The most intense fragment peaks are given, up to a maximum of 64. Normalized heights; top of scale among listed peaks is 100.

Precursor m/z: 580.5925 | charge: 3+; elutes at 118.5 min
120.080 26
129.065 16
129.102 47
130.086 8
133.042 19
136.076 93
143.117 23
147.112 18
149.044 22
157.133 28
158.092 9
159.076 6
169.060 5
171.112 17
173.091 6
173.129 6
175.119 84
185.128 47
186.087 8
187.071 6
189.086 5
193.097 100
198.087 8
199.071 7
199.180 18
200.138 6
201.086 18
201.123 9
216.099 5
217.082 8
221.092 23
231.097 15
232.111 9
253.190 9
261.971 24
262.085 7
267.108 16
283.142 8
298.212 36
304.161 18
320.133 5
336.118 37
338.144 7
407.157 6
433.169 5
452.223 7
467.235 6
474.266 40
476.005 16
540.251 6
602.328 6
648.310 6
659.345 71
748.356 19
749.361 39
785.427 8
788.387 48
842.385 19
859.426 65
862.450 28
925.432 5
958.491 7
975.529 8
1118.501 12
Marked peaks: y1 175.12, y2 304.16, y4 474.27, y5 602.33, y6 659.35, y7 788.39, y8 859.43, y9 958.49, b2 221.09, b3 336.12, b4 407.16, y1-NH3 158.09, a2 193.10, internal VA-CO 143.12, internal AS 159.08, internal VA 171.11, internal AE-CO 173.09, internal GQ 186.09, internal DA 187.07, internal SQ-H2O 198.09, internal AE 201.09, internal SQ 216.10, imm(C(cam)) 133.04, imm(Y) 136.08
Possible sequences:
1. GYDASQC[Carbamidomethyl]VAEGQGLER	99%
Elemental formula: C70H110N22O28S
Theoretical neutral mass: 1738.7581 Da
Intensity explained: 55%
Bonds covered: 11 of 15
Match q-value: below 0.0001
Protein match: Calponin-homology (CH) domain-containing protein (TRIADDRAFT_62084, B3SCS9)
Position in protein: 1473-1488
Stretches of unproven order: G1-Y2, S5-C7, G13-L14

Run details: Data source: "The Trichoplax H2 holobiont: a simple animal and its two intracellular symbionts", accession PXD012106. The biological source of the sample is Trichoplax sp. H2. Metaproteomics of whole Trichoplax H2 animals hosting two intracellular bacterial symbionts. Pooled samples of 10 or 30 individuals were analysed to characterise symbiont physiology. No experimental contrast between conditions is designed. Sample details: material: whole animals. The peptides come from proteins digested with trypsin. Acquisition details: instrument Q Exactive, fragmentation HCD.